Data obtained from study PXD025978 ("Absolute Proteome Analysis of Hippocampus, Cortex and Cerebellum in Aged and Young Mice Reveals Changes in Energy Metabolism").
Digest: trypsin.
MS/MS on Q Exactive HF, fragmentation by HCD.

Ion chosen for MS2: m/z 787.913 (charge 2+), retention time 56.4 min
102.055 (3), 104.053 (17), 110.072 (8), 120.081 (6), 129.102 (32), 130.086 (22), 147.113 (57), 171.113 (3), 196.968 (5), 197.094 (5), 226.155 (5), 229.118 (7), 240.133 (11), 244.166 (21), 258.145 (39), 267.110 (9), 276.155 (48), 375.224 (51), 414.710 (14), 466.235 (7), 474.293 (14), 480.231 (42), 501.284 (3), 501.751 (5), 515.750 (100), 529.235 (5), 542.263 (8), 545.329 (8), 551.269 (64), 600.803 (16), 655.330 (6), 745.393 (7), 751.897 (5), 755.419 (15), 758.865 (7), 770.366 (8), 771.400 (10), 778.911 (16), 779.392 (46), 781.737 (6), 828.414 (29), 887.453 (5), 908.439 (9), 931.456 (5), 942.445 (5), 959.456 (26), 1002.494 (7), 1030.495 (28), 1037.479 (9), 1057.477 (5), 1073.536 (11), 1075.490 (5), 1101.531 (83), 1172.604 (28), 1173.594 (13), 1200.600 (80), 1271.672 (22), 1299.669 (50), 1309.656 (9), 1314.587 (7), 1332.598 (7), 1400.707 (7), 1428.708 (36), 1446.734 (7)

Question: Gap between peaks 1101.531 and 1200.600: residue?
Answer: Here the gap is 99.069, a match for valine (V) with its residue mass of 99.068.

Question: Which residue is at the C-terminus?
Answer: K (lysine).

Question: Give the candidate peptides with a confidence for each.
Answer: RAAQLCGAGMAAVVEK (high, 99%)

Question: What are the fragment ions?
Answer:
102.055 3 Imm-E
104.053 17 Imm-M
110.072 8 unknown
120.081 6 unknown
129.102 32 y1-H2O+
130.086 22 y1-NH3+
147.113 57 y1+
171.113 3 internal AV
196.968 5 unknown
197.094 5 unknown
226.155 5 unknown
229.118 7 internal VE
240.133 11 unknown
244.166 21 unknown
258.145 39 y2-H2O+
267.110 9 unknown
276.155 48 y2+
375.224 51 y3+
414.710 14 b9++
466.235 7 unknown
474.293 14 y4+
480.231 42 b10++
501.284 3 unknown
501.751 5 unknown
515.750 100 b11++
529.235 5 unknown
542.263 8 b12-H2O++
545.329 8 y5+
551.269 64 b12++
600.803 16 b13++
655.330 6 unknown
745.393 7 unknown
751.897 5 unknown
755.419 15 unknown
758.865 7 unknown
770.366 8 unknown
771.400 10 b8+
778.911 16 precursor-H2O++
779.392 46 precursor-NH3++
781.737 6 unknown
828.414 29 b9+
887.453 5 unknown
908.439 9 unknown
931.456 5 a10+
942.445 5 unknown
959.456 26 b10+
1002.494 7 a11+
1030.495 28 b11+
1037.479 9 unknown
1057.477 5 unknown
1073.536 11 a12+
1075.490 5 unknown
1101.531 83 b12+
1172.604 28 a13+
1173.594 13 unknown
1200.600 80 b13+
1271.672 22 a14+
1299.669 50 b14+
1309.656 9 unknown
1314.587 7 unknown
1332.598 7 unknown
1400.707 7 y15-H2O+
1428.708 36 b15+
1446.734 7 unknown

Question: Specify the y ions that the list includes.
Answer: y1, y2, y3, y4 and y5.

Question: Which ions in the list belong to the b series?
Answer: b8, b9, b10, b11, b12, b13, b14 and b15.

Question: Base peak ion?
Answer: You are looking at b11++ at m/z 515.750, which corresponds to the first 11 residues (RAAQLCGAGMA), charge 2+.

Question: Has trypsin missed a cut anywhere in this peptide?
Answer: It contains 1, located after R1.